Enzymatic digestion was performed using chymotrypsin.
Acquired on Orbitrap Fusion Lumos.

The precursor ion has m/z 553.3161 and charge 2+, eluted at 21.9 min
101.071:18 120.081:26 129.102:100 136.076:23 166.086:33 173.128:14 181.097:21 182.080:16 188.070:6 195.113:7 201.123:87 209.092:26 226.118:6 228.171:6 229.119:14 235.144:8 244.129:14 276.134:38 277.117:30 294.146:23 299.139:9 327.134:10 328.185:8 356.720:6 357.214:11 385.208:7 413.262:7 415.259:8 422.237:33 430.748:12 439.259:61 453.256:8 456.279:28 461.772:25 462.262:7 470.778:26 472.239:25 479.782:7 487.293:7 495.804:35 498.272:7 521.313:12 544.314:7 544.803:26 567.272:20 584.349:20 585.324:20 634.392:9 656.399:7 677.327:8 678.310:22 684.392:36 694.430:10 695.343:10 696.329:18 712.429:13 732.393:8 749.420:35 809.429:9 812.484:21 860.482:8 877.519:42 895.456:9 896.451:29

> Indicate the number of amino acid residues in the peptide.
Its length is 9 residues.

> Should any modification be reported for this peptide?
No, none.

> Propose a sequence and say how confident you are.
1. DIKDLVKQF - 0.99

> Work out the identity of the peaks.
101.071 -> Imm-Q, 120.081 -> Imm-F, 166.086 -> y1, 201.123 -> a2, 228.171 -> int. VK, 229.119 -> b2, 244.129 -> int. KD, 276.134 -> y2-H2O, 277.117 -> y2-NH3, 294.146 -> y2, 328.185 -> int. DLV, 357.214 -> b3, 422.237 -> y3, 430.748 -> y7-NH3^2, 439.259 -> y7^2, 456.279 -> int. KDLV, 461.772 -> b8-H2O^2, 462.262 -> b8-NH3^2, 470.778 -> b8^2, 472.239 -> b4, 487.293 -> y8-NH3^2, 495.804 -> y8^2, 521.313 -> y4, 544.314 -> precursor-H2O^2, 544.803 -> precursor-NH3^2, 585.324 -> b5, 634.392 -> y5, 656.399 -> a6, 684.392 -> b6, 732.393 -> y6-NH3, 749.420 -> y6, 812.484 -> b7, 860.482 -> y7-NH3, 877.519 -> y7

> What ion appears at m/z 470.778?
Assignment for m/z 470.778: b8^2, i.e. the first 8 residues (DIKDLVKQ), charge 2+.

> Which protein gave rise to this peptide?
Calcium-binding tyrosine phosphorylation-regulated protein (CABYR, O75952), residues 54 to 62.